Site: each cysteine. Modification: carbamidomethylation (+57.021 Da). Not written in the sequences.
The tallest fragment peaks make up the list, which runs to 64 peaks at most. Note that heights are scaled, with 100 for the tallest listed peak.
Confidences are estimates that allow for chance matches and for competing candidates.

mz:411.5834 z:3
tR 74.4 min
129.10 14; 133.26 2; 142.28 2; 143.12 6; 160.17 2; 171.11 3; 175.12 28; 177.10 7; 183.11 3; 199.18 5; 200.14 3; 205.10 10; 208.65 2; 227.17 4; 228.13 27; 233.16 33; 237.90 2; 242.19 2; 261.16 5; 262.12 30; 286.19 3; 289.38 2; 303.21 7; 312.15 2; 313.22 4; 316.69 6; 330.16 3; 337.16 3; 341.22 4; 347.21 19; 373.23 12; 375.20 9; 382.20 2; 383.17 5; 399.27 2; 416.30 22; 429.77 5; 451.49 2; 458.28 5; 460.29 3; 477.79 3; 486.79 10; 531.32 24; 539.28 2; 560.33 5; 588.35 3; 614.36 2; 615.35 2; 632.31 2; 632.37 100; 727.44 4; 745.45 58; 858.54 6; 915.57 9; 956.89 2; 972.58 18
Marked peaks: 175.12 is y1 +R, 303.21 is y2 +K, 416.30 is y3 +I, 208.65 is y3(2+), 531.32 is y4 +D, 632.37 is y5 +T, 316.69 is y5(2+), 745.45 is y6 +I, 373.23 is y6(2+), 858.54 is y7 +L, 429.77 is y7(2+), 915.57 is y8 +G, 458.28 is y8(2+), 972.58 is y9 +G, 486.79 is y9(2+), 560.33 is y10(2+) +F, 261.16 is b2 +IF, 375.20 is b4 +GG, 286.19 is y2-NH3, 399.27 is y3-NH3, 200.14 is y3-NH3(2+), 614.36 is y5-H2O, 615.35 is y5-NH3, 727.44 is y6-H2O, 477.79 is y9-H2O(2+), 233.16 is a2, 347.21 is a4, 143.12 is internal GL-CO, 171.11 is internal GL, 177.10 is internal FG-CO, 199.18 is internal LI-CO, 205.10 is internal FG, 227.17 is internal LI, 228.13 is internal GGL, 242.19 is internal IK, 262.12 is internal FGG, 312.15 is internal ITD-H2O, 330.16 is internal ITD, 341.22 is internal GGLI
Rank 1: IFGGLITDIKR, confident, 99%
Modifications: none
Molecular formula: C57H97N15O15
Calculated monoisotopic mass: 1231.7289 Da
Precursor error: -0.4 ppm
Bond coverage: 10 of 10
From protein: Anion exchange protein (Q8I8G6)
Residues whose order the peaks leave open: none

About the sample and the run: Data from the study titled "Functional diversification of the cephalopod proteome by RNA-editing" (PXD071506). Organisms in this study: Homo sapiens and Doryteuthis pealeii. Protease: trypsin. The mass spectrometer used was Orbitrap Exploris 480, with HCD as the fragmentation method.